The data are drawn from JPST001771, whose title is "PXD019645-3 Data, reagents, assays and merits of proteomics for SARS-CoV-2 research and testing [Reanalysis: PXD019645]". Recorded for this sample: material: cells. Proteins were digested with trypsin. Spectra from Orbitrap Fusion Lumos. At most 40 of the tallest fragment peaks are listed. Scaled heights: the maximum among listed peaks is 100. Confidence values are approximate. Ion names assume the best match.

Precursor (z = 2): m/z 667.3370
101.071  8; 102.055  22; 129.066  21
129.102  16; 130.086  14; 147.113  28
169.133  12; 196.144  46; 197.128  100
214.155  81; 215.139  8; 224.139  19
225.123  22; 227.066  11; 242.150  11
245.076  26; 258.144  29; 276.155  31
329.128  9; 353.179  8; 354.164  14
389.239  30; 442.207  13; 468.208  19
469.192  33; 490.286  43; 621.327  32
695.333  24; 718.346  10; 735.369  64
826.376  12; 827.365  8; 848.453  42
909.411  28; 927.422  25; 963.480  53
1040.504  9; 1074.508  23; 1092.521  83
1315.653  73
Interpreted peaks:
  147.113 y1 +K
  276.155 y2 +E
  389.239 y3 +L
  490.286 y4 +T
  621.327 y5 +M
  735.369 y6 +N
  848.453 y7 +L
  963.480 y8 +D
  1092.521 y9 +E
  242.150 b2 +QI
  129.102 y1-H2O
  130.086 y1-NH3
  258.144 y2-H2O
  718.346 y6-NH3
  1074.508 y9-H2O
  224.139 b2-H2O
  225.123 b2-NH3
  353.179 b3-H2O
  354.164 b3-NH3
  468.208 b4-H2O
  469.192 b4-NH3
  695.333 b6-H2O
  826.376 b7-H2O
  827.365 b7-NH3
  927.422 b8-H2O
  1040.504 b9-H2O
  101.071 a1
  214.155 a2
  197.128 internal-TL-H2O
  215.139 internal-TL
  227.066 internal-ED-H2O
  245.076 internal-ED
  102.055 immonium E
Suggested sequence: QIEDLNMTLEK
Chance of being right: 0.99
Mods: none
Theoretical neutral mass: 1332.6595 Da
Intensity explained: 83%
Cleavages seen: 9 of 10
Order not shown by the fragments: Q1-I2